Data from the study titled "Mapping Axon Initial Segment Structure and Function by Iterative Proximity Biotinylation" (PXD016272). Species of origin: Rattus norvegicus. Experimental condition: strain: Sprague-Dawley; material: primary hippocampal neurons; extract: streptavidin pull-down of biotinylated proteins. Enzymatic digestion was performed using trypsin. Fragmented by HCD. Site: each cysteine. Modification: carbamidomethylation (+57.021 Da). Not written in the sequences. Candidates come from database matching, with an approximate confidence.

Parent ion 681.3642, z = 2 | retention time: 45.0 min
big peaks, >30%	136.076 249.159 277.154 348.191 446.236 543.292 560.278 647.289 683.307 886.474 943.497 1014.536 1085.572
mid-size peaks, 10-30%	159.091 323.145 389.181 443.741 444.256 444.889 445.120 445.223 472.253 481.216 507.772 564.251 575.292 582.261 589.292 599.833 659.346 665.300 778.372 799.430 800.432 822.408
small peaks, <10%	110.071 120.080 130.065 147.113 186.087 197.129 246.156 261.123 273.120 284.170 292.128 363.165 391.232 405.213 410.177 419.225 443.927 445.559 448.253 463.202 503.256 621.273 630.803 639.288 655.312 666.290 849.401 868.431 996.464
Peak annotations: [(110.071, "immonium H"), (136.076, "immonium Y"), (147.113, "y1+"), (249.159, "a2+"), (277.154, "b2+"), (284.170, "y2+"), (292.128, "int. QY"), (348.191, "b3+"), (391.232, "a4+"), (405.213, "int. IQY"), (419.225, "b4+"), (443.741, "y7++"), (472.253, "y8++"), (507.772, "y9++"), (543.292, "y10++"), (575.292, "y4+"), (599.833, "y11++"), (886.474, "y7+"), (943.497, "y8+"), (1014.536, "y9+"), (1085.572, "y10+")]
Top candidate: YLAAGPTIQYHK (99%)
Precursor mass error: -0.1 ppm
Matched intensity: 56%
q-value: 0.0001
Taxon: Rattus norvegicus